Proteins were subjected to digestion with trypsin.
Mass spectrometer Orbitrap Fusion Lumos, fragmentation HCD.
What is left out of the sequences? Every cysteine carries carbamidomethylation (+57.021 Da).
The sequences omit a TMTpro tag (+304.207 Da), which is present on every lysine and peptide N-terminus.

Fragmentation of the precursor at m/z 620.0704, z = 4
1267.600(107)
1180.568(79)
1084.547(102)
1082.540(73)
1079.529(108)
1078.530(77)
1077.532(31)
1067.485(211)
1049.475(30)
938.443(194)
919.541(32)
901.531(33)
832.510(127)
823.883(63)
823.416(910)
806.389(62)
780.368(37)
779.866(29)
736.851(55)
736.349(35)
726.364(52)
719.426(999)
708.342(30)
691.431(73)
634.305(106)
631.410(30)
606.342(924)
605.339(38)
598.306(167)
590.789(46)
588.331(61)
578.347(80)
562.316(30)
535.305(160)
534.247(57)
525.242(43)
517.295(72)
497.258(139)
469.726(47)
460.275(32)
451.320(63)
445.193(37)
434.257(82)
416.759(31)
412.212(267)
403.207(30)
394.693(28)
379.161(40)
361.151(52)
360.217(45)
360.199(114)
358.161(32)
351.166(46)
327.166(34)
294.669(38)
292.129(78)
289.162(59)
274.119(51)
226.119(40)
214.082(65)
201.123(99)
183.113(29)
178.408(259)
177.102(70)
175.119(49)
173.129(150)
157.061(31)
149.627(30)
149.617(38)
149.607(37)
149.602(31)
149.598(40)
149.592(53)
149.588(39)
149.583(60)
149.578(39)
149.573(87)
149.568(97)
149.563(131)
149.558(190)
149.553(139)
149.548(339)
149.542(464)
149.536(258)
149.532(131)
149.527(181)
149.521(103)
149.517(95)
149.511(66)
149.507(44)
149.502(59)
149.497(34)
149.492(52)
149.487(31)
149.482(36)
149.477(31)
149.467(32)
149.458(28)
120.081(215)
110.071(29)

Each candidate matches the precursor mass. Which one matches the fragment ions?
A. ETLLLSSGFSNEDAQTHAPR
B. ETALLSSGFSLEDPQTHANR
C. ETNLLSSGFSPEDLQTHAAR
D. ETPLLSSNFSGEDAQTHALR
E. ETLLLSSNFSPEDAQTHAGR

It is B, ETALLSSGFSLEDPQTHANR. Matched b and y ions stand at 3 for A, 24 for B, 3 for C, 3 for D and 3 for E.

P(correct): 99%
Peak annotations: b4 719.426; b3 606.342; y7 823.416; y7++ 412.212; F immonium 120.081; y9 1067.485; y8 938.443; y5 598.306; b2 535.305; int LS-CO 173.129; y4 497.258; b5 832.510; y3 360.199; y11 1267.600; y11++ 634.305; int LS 201.123; b1 434.257; a3 578.347; y10 1180.568; int SGF 292.129; a4 691.431; b2-H2O 517.295; y7-NH3 806.389; b3-H2O 588.331; y2 289.162; y9++ 534.247; y13++ isotope 736.851; y6 726.364; int SGF-H2O 274.119; y1 175.119; y8++ 469.726; y10++ 590.789; y9-H2O++ 525.242; int SSGF 379.161; int PQ 226.119; int SLED 445.193; y14++ isotope 780.368; y13++ 736.349; int PQT 327.166; b6-H2O 901.531; b6 919.541; int LED 358.161; y9-H2O 1049.475; y7-H2O++ 403.207; y14++ 779.866; H immonium 110.071; int LS-H2O 183.113